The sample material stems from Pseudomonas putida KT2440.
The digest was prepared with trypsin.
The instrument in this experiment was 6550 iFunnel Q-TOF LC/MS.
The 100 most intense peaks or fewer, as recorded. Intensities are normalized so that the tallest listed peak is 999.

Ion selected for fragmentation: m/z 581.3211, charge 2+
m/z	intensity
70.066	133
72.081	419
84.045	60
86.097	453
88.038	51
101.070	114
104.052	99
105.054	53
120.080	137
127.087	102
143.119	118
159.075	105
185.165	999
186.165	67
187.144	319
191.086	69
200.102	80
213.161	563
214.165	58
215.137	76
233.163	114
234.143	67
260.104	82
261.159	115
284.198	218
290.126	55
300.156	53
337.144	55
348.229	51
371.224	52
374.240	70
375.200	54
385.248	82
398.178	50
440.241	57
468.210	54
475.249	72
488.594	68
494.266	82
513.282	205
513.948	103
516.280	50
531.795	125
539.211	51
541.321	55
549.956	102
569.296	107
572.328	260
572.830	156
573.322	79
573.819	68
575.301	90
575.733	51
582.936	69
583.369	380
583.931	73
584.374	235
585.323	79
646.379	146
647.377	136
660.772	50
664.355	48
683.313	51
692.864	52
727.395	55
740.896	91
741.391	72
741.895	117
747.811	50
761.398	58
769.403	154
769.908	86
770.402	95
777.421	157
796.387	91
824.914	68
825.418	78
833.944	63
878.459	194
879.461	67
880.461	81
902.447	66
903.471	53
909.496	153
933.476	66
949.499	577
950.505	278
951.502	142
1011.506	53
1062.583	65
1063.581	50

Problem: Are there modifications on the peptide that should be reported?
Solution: No, none to report.

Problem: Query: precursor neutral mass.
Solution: Evaluating 2 × (m/z − 1.00728) gives 1160.628 Da.

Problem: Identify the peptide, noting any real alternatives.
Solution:
- VLATMGELLSK (0.90)

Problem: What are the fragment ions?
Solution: 72.081 -> Imm-V; 84.045 -> Imm-E-H2O; 86.097 -> Imm-L/I; 104.052 -> Imm-M; 185.165 -> a2; 213.161 -> b2; 214.165 -> b2 isotope; 234.143 -> y2; 284.198 -> b3; 300.156 -> GEL internal; 385.248 -> b4; 475.249 -> y9++; 516.280 -> b5; 531.795 -> y10++; 572.328 -> parent-H2O++; 572.830 -> parent-H2O++ isotope; 646.379 -> y6; 777.421 -> y7; 878.459 -> y8; 879.461 -> y8 isotope; 949.499 -> y9; 950.505 -> y9 isotope; 951.502 -> y9 2nd isotope; 1062.583 -> y10; 1063.581 -> y10 isotope

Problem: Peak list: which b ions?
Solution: b2, b3, b4 and b5.

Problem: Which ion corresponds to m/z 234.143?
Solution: The peak at m/z 234.143 is the ion y2, which here means the last 2 residues (SK), charge 1+.

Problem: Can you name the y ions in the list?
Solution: y2, y6, y7, y8, y9 and y10.

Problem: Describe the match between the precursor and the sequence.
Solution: m/z calculated: 581.3310. Resulting error: -17.1 ppm.